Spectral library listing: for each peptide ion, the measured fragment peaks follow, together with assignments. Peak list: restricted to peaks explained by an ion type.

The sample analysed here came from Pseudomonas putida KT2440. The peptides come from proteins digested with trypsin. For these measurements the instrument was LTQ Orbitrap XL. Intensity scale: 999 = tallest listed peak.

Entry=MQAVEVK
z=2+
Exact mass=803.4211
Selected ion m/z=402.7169
|m/z|RelativeIntensity|ion|
|---:|---:|---:|
|72.08|40|immonium V|
|104.05|999|immonium M|
|129.10|91|y1-H2O|
|130.09|13|y1-NH3|
|147.11|125|y1|
|171.11|48|internal AV|
|243.08|76|b2-NH3|
|246.18|189|y2|
|260.10|154|b2|
|300.16|119|internal AVE|
|328.19|26|y6-H2O++|
|357.21|62|y3-H2O|
|375.22|25|y3|
|474.29|13|y4|
|545.33|333|y5|
|656.36|111|y6-NH3|
|673.39|97|y6|
//
Confidence: very high, 99%

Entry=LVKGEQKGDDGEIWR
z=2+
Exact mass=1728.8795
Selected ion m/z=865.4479
|m/z|RelativeIntensity|ion|
|---:|---:|---:|
|175.12|300|y1|
|185.16|46|a2|
|660.35|353|y5|
|759.37|999|y13++|
|775.37|45|y6|
|947.42|403|y8|
|1070.56|166|b10|
|1075.51|114|y9|
|1203.58|51|y10|
|1389.64|455|y12|
//
Confidence: very high, 99%